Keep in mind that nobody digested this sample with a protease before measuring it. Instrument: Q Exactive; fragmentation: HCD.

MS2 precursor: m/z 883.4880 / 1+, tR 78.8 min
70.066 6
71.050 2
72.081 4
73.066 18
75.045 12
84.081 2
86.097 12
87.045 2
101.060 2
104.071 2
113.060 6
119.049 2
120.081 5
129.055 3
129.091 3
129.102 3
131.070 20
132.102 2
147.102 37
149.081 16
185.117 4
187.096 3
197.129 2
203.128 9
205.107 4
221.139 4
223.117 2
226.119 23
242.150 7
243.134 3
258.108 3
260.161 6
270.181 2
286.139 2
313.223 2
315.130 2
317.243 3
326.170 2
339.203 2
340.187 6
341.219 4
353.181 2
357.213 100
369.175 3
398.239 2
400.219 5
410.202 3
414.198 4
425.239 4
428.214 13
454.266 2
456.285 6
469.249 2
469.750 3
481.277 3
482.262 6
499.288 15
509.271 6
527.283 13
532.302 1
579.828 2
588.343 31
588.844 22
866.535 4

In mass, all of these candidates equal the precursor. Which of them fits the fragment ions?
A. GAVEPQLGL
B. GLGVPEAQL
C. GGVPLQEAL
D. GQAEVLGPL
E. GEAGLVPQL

Choose E, GEAGLVPQL.

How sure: 99%
Assignments:
70.066: immonium P
72.081: immonium V
86.097: immonium L/I
132.102: y1+
242.150: y2-H2O+
258.108: b3+
260.161: y2+
270.181: internal GLV
315.130: b4+
339.203: y3-H2O+
341.219: internal AGLV
357.213: y3+
400.219: a5+
410.202: b5-H2O+
428.214: b5+
456.285: y4+
499.288: a6+
509.271: b6-H2O+
527.283: b6+